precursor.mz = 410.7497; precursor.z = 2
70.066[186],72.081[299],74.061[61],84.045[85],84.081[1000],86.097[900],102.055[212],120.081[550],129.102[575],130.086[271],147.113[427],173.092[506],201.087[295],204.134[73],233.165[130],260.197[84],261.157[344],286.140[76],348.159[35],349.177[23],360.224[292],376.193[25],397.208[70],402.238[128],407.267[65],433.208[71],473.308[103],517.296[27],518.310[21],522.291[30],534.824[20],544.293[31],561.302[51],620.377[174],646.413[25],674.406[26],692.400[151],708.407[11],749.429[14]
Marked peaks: imm K-NH3 (84.081) | imm L/I (86.097) | imm F (120.081) | y1-H2O (129.102) | y1-NH3 (130.086) | y1 (147.113) | y2 (260.197) | GID internal (286.140) | b4-NH3 (397.208) | precursor-NH3++ (402.238) | y3 (407.267) | GIDF internal (433.208) | y4 (522.291) | b5 (561.302) | y6 (692.400)
Peptide: KGIDFLK (confidence 0.98)
PTMs: none
Formula: C39H65N9O10
Monoisotopic mass: 819.4854 Da
Precursor mass error: -0.7 ppm
Matched intensity: 60%
Backbone bonds with an ion: 5 of 6
Order taken from the database: G2-I3

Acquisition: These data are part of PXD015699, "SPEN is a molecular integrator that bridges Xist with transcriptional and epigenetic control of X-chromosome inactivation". The sample derives from Mus musculus. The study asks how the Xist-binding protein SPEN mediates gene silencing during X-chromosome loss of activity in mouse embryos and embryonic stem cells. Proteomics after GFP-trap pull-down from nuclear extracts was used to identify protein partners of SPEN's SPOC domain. Sample details: material: nuclear extract; extract: GFP-trap immunoprecipitate. The peptides come from proteins digested with trypsin. Tandem mass spectra were obtained on Q Exactive HF-X by means of HCD fragmentation.